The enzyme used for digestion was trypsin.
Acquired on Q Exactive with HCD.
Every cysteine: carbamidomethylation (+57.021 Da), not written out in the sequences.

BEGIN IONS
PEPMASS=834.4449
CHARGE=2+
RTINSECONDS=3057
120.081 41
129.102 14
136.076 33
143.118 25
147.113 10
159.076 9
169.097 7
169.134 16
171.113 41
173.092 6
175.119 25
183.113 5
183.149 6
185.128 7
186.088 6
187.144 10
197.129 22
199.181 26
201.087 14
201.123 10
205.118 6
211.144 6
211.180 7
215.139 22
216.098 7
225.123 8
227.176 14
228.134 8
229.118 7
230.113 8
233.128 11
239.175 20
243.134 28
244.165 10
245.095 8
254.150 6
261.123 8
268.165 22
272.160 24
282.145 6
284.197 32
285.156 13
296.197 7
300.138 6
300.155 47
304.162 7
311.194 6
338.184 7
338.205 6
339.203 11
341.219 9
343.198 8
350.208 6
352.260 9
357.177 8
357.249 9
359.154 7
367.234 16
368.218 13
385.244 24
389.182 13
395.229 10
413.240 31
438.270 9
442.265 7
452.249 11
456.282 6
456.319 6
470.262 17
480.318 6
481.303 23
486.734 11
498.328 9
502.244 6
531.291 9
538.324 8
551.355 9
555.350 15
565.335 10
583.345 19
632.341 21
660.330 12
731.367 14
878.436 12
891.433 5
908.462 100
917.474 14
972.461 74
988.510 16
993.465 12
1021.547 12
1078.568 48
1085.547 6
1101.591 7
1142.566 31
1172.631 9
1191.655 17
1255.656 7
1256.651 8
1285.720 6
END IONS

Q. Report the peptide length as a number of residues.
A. Length: 14 residues.

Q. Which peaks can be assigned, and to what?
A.
y1 +R: 175.119
y2 +Y: 338.184
y7: 972.461
y7^2: 486.734
y8 +L: 1085.547
y9 +G: 1142.566
y10 +L: 1255.656
b2 +IG: 171.113
b3 +L: 284.197
b4 +E: 413.240
b6 +LG: 583.345
y7-64: 908.462
y8-64: 1021.547
y9-64: 1078.568
y10-64: 1191.655
b4-18: 395.229
b6-18: 565.335
a2: 143.118
a4: 385.244
a6: 555.350
internal GLP: 268.165
internal GLE-18: 282.145
internal GLE: 300.155
imm. Y: 136.076
y10 13C: 1256.651

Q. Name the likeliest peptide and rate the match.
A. IGLELGLPYNM[+15.9949]LYR
Estimated confidence: 0.99
Next best: none found

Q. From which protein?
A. GMP synthase [glutamine-hydrolyzing] (guaA, B6EGZ6), residues 379 to 392.

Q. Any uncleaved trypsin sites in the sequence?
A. Missed cleavages: none.